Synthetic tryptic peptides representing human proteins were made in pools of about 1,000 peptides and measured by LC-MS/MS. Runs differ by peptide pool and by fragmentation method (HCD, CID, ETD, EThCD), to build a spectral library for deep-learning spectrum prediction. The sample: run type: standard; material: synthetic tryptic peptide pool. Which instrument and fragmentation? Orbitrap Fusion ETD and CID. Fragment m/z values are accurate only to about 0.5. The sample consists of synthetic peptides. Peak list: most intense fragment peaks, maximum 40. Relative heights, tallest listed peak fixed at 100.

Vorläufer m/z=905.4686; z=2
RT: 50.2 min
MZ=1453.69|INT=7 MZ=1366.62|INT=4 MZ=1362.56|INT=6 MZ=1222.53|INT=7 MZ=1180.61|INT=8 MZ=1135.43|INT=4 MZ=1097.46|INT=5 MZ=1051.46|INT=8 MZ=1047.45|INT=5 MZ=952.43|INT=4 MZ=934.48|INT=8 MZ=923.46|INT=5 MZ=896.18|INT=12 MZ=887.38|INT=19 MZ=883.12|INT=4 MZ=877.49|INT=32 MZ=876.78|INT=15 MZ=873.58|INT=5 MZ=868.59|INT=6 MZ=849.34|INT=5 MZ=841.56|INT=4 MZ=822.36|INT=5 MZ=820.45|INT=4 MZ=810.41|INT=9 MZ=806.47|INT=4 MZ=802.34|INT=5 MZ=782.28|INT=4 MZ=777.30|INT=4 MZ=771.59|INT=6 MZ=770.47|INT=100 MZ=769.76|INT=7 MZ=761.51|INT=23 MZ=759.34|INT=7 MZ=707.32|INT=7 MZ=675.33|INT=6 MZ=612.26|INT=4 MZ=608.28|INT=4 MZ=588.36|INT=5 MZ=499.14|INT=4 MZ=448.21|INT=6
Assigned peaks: y4 (448.21) | y6 (675.33) | y7 (822.36) | y8 (923.46) | y9 (1051.46) | y10 (1180.61) | y11 (1366.62) | y12 (1453.69) | b6 (759.34) | b7 (887.38) | b9 (1135.43) | b11 (1362.56) | b5-H2O (612.26) | p-H2O^2 (896.18)
Possible sequences:
1) AWVSWEQTFNITVTK (fairly confident, 90%)
Modified residues: none
Theoretical neutral mass: 1808.9097 Da
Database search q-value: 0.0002